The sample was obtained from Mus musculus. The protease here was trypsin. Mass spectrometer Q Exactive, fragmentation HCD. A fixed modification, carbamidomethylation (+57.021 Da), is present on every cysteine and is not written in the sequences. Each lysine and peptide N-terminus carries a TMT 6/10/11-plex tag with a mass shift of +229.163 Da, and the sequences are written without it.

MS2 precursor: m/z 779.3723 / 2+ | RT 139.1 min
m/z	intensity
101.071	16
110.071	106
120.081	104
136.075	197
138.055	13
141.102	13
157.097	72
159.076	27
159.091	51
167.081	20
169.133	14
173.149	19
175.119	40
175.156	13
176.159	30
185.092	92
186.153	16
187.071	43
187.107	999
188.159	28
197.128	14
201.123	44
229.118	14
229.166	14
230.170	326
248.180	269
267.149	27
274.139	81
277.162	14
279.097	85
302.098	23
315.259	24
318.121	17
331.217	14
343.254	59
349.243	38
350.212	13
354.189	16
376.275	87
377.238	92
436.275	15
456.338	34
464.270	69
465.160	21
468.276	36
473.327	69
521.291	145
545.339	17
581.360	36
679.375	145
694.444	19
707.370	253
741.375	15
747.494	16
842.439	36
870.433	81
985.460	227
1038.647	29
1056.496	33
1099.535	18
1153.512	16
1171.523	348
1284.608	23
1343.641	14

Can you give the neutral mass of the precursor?
1556.730 Da [(m/z − 1.00728) × 2].

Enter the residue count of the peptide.
Residue count: 12.

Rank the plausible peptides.
1. FSGWYDADLSPA (almost certain)

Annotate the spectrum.
imm. F 120.081, imm. Y 136.075, internal SP-CO 157.097, internal DA-CO 159.076, imm. W 159.091, internal SP-H2O 167.081, internal SP 185.092, internal DA 187.071, y2+ 187.107, internal LS 201.123, internal DL 229.118, tag ion 230.170, y3+ 274.139, internal YD 279.097, internal DAD 302.098, a1+ 349.243, b1+ 377.238, a2+ 436.275, b2+ 464.270, internal YDAD 465.160, b3+ 521.291, a4+ 679.375, b4+ 707.370, a5+ 842.439, b5+ 870.433, b6+ 985.460, b7+ 1056.496, b8-H2O+ 1153.512, b8+ 1171.523, b9+ 1284.608